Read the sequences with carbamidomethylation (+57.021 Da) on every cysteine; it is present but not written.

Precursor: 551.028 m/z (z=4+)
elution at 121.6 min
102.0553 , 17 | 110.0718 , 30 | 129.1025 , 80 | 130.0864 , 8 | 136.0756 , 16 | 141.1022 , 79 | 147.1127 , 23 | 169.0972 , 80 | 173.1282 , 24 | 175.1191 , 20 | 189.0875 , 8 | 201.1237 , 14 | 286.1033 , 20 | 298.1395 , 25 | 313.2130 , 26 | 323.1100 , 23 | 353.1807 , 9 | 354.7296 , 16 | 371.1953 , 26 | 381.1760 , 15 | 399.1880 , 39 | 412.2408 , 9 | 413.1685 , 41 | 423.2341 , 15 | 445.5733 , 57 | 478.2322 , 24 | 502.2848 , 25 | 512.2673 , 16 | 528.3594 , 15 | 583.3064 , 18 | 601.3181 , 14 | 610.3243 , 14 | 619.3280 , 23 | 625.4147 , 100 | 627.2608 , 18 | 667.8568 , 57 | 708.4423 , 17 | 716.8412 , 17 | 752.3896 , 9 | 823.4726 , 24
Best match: ESSIIAPAPAEDVDT[+79.9663]PPRKK (confidence 90%)
Mods: phosphorylation on T15; Monoisotopic mass: 2200.0777 Da; Protein: Histone-lysine N-methyltransferase EZH2 (EZH2, Q15910); Precursor neutral mass: 2200.083 Da
Marked peaks:
- y1, 147.1127
- y4, 528.3594
- y5, 625.4147
- y5^2+, 313.2130
- y12^2+, 716.8412
- y12^3+, 478.2322
- b6, 601.3181
- y1-H2O, 129.1025
- y1-NH3, 130.0864
- y6-H3PO4^2+, 354.7296
- y7-H3PO4, 823.4726
- y7-H3PO4^2+, 412.2408
- y11-H3PO4^2+, 619.3280
- y12-H3PO4^2+, 667.8568
- b3-H2O, 286.1033
- b4-H2O, 399.1880
- b5-H2O, 512.2673
- b6-H2O, 583.3064
- a1, 102.0553
- a2, 189.0875
- int AP-CO, 141.1022
- int AP, 169.0972
- int SI-CO, 173.1282
- int SI, 201.1237
- int PAE, 298.1395
- int PAED, 413.1685
- int PAEDVD, 627.2608

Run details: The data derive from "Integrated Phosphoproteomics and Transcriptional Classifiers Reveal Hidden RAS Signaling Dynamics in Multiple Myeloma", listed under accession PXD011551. Origin (species): Homo sapiens. The sample: health: multiple myeloma; strain: AMO-1; extract: phosphopeptide enrichment (Fe3+-IMAC). The proteins underwent trypsin digestion. Tandem mass spectra were obtained on Q Exactive Plus by means of HCD fragmentation.